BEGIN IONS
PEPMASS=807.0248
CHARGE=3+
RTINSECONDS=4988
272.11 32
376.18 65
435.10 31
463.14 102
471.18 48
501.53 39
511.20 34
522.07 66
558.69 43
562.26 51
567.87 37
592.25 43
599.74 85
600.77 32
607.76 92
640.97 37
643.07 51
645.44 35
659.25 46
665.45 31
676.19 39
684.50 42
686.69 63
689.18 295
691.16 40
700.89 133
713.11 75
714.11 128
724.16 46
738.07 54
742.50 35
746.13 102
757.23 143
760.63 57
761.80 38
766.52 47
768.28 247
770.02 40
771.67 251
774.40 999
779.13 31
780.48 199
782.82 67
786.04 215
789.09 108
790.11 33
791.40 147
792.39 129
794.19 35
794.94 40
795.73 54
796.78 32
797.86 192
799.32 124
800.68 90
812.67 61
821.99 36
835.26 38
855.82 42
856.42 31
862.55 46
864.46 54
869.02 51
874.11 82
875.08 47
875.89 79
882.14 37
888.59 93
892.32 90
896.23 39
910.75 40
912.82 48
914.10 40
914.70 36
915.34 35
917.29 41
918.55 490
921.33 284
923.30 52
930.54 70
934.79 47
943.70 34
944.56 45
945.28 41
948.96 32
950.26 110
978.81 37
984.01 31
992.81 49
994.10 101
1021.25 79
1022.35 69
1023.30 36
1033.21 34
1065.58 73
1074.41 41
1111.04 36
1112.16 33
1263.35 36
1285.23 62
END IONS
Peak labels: 272.11 is y2 | 435.10 is y3 | 659.25 is y5 | 746.13 is y6 | 799.32 is y14^2+ | 607.76 is b8^2+ | 689.18 is b3-18 | 774.40 is parent-98^3+
Ranked matches:
- [TMT6plex]-YS[Phospho]FDGDYGALFQSHSYPR, probability 0.90
- [TMT6plex]-Y[Phospho]SFDGDYGALFQSHSYPR, probability 0.10
Positional isomers that this scan does not fully resolve.
Mods: a TMT 6/10/11-plex tag on the N-terminus and phosphorylation on S2
Molecular formula: C105[13C]4H149N25[15N]O35P
Mass error: +0.2 ppm
Share of listed intensity explained: 21%
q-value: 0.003
Source protein: Leucine-rich repeat and fibronectin type III domain-containing protein 1 (Lrfn1, Q2WF71)
Observed mass: 2418.053 Da
Residues whose order the peaks leave open: Y1-D4, G5-G8, A9-Q12, H14-S15, P17-R18

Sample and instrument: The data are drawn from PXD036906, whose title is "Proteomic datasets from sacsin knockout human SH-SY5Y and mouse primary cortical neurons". Sample source (organism): Mus musculus. Enzyme: trypsin. Spectra were acquired by CID fragmentation. Fragment masses are of low resolution, good to about 0.5 m/z.